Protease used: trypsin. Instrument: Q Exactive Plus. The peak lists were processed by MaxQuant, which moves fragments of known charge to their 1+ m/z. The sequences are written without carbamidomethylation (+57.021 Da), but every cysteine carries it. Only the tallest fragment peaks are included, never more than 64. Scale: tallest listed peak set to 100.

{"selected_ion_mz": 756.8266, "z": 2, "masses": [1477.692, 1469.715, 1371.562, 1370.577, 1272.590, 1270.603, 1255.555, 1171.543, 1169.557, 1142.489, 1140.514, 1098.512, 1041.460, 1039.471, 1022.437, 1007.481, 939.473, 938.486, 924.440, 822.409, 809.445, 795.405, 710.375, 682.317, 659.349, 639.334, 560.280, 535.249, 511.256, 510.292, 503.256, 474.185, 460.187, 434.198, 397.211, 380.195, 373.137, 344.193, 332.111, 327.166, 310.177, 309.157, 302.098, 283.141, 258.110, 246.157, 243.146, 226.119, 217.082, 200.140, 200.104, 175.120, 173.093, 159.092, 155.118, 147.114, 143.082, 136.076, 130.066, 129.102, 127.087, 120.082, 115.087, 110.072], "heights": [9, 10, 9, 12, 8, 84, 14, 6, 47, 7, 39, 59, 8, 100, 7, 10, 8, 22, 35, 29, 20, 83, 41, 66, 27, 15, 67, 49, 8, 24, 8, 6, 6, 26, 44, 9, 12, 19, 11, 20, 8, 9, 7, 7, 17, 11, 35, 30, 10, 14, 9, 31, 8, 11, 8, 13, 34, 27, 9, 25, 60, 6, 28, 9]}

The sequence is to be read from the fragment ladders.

Precursor m/z = 756.8266, charge = 2+, neutral mass = 1511.639 Da.

y-ion series, C-terminus onward, starting at 19.018 (water plus a proton):
y1 175.120: +156.102 = R
y 434.198: +259.078 = a gap (residues unknown)
y 535.249: +101.051 = T
y 682.317: +147.068 = F
y 795.405: +113.088 = L/I
y 924.440: +129.035 = E
y 1039.471: +115.031 = possibly D
y 1140.514: +101.043 = T
y 1255.555: +115.041 = D
y 1370.577: +115.022 = D
What remains between the final y ion and the whole peptide (MH+)? 142.07 = possibly A + A

b series, N-terminal residue first, counted from a proton (1.007):
b2 143.082: +142.075 = possibly A + A
b3 258.110: +115.028 = D
b4 373.137: +115.027 = D
b5 474.185: +101.048 = T

The steps fix [142.075 Da]DDT[115.031 Da]ELFT[259.078 Da]R, where a mass stands for residues that they leave open. L is written for L/I.

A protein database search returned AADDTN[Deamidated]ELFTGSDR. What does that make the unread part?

142.075 Da is AA, whose residues add up to 142.074.
115.031 Da is N[Deamidated], whose residues add up to 115.027.
259.078 Da is GSD, whose residues add up to 259.080.
Peptide mass: 1511.638 Da (calculated).

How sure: 99%
What each peak is:
ion	m/z
a2+	115.087
immonium F	120.082
b2+	143.082
y1+	175.120
b3+	258.110
int(ADD)	302.098
int(DDT)	332.111
b4+	373.137
y4+	434.198
b5+	474.185
y5+	535.249
y6+	682.317
y7+	795.405
y8+	924.440
y9-NH3+	1022.437
y9+	1039.471
y10+	1140.514
y11+	1255.555
y12+	1370.577